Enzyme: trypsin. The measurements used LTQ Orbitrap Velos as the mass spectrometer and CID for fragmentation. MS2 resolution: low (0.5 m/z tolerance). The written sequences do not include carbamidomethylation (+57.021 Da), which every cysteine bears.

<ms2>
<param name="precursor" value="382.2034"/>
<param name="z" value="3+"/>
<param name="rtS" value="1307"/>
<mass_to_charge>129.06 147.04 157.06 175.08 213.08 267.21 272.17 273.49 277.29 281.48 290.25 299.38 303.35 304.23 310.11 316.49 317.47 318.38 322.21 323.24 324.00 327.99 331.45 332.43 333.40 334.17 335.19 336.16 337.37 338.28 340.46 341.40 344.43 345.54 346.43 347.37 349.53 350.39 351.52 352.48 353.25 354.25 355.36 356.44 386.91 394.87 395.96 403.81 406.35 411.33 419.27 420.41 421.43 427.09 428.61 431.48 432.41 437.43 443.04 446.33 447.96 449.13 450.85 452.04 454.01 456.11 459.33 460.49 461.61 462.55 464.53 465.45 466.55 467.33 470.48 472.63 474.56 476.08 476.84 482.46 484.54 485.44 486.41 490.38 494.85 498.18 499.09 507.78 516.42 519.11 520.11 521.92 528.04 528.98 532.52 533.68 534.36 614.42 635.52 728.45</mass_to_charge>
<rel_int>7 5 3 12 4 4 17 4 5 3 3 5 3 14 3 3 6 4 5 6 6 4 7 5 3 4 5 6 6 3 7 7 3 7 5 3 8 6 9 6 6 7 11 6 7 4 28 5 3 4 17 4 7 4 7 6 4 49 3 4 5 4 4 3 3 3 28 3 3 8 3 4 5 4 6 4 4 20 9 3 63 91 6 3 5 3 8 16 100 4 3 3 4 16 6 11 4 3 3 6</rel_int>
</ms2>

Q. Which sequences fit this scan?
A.
1) INKEQIDER - 99%

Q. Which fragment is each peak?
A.
y1 175.08
y2 304.23
y3 419.27
y7²⁺ 459.33
y8²⁺ 516.42
b4 485.44
y3+i 420.41
b4+i 486.41